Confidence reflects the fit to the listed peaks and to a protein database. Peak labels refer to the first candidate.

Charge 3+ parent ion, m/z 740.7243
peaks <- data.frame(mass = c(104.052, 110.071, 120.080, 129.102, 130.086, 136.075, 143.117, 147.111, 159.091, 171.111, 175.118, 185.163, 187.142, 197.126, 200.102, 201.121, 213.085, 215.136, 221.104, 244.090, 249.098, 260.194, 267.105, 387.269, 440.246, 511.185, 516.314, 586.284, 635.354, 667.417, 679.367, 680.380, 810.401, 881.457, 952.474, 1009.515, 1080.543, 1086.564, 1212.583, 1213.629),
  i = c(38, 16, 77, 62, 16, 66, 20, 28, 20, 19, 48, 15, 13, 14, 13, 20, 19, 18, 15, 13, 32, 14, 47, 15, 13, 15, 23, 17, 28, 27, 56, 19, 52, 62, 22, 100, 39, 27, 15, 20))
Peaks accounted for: 104.052 imm(M); 136.075 imm(Y); 143.117 internal VA-CO; 171.111 internal VA; 175.118 y(1); 197.126 internal PV; 200.102 internal AGA; 244.090 internal ADG; 387.269 y(3); 516.314 y(4); 667.417 b(7); 679.367 y(5); 881.457 y(7); 952.474 y(8); 1009.515 y(9); 1080.543 y(10)
Possible sequences:
* KVSGPVVVADGMAGAAMYELVR - 90%
Modified residues: none | Theoretical neutral mass: 2219.1442 Da | Mass error: +3.1 ppm | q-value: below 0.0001 | Organism: Arabidopsis thaliana | Neutral mass: 2219.151 Da | Residues the ladder does not order: K1-V7, V8-M12, A16-M17, L20-V21

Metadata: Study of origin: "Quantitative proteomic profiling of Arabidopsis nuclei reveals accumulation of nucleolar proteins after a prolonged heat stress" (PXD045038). The sample was sourced from Arabidopsis thaliana. Percoll-gradient nuclei isolation from seedlings; nuclear proteins stacked in SDS-PAGE gel, in-gel trypsin digestion; nanoAcquity nanoLC coupled to Q Exactive Plus, data-dependent acquisition, label-free XIC quantification (Proline). Sample conditions: strain: Col-0; material: seedling nuclei; time: 15-day-old seedlings; medium: MS medium with 1% sucrose; extract: nuclear protein extract. Digested with trypsin. Instrument | Q Exactive Plus.